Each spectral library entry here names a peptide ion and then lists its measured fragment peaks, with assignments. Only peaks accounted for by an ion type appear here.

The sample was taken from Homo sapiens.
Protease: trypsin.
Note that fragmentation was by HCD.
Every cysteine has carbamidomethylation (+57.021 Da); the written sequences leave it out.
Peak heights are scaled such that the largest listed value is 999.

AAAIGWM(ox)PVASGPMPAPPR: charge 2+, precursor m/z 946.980
214.120 248 b3
299.210 172 a4
327.205 141 b4
334.124 50 internal WM(ox)
369.227 571 y3
384.228 57 b5
391.146 87 internal GWM(ox)
504.234 53 internal IGWM(ox)
537.318 235 y5
542.314 90 a6
570.307 193 b6
653.341 63 b7-CH4SO
689.351 106 a7
699.333 59 b7-H2O
717.344 419 b7
765.414 54 y7
783.889 85 y15^2
822.431 156 y8
840.433 136 y16^2
875.945 54 y17^2
909.469 226 y9
913.464 52 b9
914.990 100 precursor-CH4SO^2
938.481 54 precursor-NH3^2
980.502 118 y10
984.506 48 b10
1176.628 999 y12
1323.667 251 y13
1509.734 51 y14
1524.733 64 b16
1566.752 120 y15
Conf.: good

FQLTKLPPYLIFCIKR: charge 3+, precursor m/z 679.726
101.071 80 imm. Q
120.081 999 imm. F
136.076 604 imm. Y
175.119 311 y1
183.149 153 internal LP-CO
187.143 80 internal LT-CO
197.129 67 internal LT-H2O
211.144 94 internal LP
215.138 68 internal LT
230.150 82 internal TK
259.108 68 b2-NH3
276.134 245 b2
362.201 58 y5^2
456.317 58 internal LTKL
576.330 124 y4
653.871 166 y10^2
723.397 333 y5
836.482 214 y6
949.575 95 y7
1209.682 65 y9
1306.737 134 y10
Conf.: firm

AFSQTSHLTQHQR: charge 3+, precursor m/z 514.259
110.072 65 imm. H
120.081 999 imm. F
175.119 89 y1
191.118 832 a2
216.097 174 internal SQ
219.112 155 b2
225.098 42 internal SH
303.177 86 y2
440.234 150 y3
460.246 149 y7^2
503.764 78 y8^2
554.285 178 y9^2
568.295 182 y4
609.315 44 y10-H2O^2
653.323 59 y11-NH3^2
661.828 497 y11^2
669.341 443 y5
782.429 264 y6
919.482 78 y7
1006.512 71 y8
Conf.: good